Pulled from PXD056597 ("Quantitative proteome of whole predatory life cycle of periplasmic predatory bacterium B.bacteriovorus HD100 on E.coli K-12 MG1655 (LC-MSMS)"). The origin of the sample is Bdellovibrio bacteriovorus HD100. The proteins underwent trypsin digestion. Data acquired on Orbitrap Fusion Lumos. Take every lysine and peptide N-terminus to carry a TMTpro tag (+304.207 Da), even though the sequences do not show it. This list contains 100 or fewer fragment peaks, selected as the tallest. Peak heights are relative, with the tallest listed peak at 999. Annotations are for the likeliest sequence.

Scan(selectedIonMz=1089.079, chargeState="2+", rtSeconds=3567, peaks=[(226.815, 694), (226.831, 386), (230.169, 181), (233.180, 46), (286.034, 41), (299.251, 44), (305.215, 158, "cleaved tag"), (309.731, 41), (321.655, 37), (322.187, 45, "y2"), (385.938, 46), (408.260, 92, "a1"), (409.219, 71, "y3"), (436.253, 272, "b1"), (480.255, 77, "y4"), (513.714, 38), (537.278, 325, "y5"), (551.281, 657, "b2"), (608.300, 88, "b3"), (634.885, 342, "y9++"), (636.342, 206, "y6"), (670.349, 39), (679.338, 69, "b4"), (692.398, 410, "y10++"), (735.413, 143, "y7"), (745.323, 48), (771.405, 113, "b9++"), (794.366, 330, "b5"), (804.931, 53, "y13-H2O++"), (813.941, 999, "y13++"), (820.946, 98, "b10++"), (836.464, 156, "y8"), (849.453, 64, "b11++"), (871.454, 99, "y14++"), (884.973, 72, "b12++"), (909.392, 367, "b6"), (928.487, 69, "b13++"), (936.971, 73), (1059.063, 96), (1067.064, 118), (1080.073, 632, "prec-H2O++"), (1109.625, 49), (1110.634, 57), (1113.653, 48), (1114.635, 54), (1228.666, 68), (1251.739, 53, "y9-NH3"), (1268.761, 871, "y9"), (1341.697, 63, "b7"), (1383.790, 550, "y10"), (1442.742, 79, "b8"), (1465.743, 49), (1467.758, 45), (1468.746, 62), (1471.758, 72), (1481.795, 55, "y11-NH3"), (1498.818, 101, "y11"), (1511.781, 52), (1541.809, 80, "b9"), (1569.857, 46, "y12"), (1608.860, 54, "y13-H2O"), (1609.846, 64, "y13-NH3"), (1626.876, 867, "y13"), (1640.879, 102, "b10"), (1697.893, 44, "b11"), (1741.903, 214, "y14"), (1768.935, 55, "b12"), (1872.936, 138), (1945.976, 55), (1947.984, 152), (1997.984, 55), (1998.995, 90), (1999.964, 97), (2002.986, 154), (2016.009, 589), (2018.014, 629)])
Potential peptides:
  MDGADDKTVVGASFR (confidence 99%)
Modified residues: only the fixed ones
Elemental formula: C81[13C]14H155N21[15N]4O30S
Explained intensity: 68%
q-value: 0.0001
Species: Bdellovibrio bacteriovorus